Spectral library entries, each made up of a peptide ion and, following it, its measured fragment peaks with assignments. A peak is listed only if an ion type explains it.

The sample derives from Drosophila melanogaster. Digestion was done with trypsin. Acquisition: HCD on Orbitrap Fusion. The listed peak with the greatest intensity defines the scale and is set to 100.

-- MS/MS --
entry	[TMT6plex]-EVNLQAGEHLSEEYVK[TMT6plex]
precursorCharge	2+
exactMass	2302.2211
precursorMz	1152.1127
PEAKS
230.169/100 [intact tag],
331.216/29 [a1],
359.211/76 [b1],
376.274/84 [y1],
430.284/15 [a2],
458.279/45 [b2],
475.342/26 [y2],
544.327/9 [a3],
572.322/94 [b3],
638.405/33 [y3],
657.411/21 [a4],
685.406/45 [b4],
767.447/22 [y4],
785.468/11 [a5],
813.464/52 [b5],
884.501/24 [b6],
896.490/11 [y5],
941.523/15 [b7],
983.521/43 [y6],
1070.564/30 [b8],
1096.606/18 [y7],
1097.610/19 [y7 iso1],
1207.622/18 [b9],
1208.626/22 [b9 iso1],
1233.662/15 [y8],
1419.727/10 [y10]
Assignment confidence: 0.99